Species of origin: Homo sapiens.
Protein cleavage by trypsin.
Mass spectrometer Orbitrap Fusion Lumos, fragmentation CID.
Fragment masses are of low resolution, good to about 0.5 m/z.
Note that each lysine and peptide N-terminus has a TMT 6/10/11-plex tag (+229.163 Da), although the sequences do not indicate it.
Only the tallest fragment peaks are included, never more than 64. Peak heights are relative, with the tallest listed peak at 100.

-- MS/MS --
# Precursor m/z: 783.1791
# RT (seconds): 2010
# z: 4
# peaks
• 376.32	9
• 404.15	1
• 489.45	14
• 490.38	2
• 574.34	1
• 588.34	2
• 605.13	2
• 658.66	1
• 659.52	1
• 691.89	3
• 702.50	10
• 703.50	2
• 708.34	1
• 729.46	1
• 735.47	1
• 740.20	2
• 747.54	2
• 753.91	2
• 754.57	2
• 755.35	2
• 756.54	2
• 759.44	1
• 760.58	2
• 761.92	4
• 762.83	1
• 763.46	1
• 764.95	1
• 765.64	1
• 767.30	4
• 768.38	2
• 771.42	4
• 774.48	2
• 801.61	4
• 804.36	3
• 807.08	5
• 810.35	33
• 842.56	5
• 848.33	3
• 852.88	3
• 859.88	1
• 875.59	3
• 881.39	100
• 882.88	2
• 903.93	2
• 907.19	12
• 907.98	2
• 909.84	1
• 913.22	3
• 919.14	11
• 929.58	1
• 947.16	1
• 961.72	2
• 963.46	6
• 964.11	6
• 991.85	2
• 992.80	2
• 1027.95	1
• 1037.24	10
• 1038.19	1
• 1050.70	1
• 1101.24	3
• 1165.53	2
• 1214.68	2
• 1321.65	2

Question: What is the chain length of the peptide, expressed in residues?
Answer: The peptide is 23 residues long.

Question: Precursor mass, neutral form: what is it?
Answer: 3128.687 Da = 4 × (m/z − 1.00728).

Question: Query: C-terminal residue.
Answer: It is lysine (K).

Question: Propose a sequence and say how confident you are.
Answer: KNPGVGNGDDEAAELM(ox)QQVNVLK, probability 99%

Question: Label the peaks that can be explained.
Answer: 376.32: y1+; 489.45: y2+; 702.50: y4+; 801.61: y5+; 771.42: b11++; 807.08: b12++; 842.56: b13++; 907.19: b14++; 963.46: b15++; 1037.24: b16++; 1101.24: b17++; 1214.68: b19++; 810.35: b19+++; 881.39: b21+++; 490.38: y2+ M+1; 703.50: y4+ M+1

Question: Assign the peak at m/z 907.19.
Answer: The annotation at m/z 907.19 is b14++, which stands for the first 14 residues (KNPGVGNGDDEAAE), charge 2+.

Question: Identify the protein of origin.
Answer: Microtubule-associated protein RP/EB family member 1 (MAPRE1, Q15691), residues 182 to 204.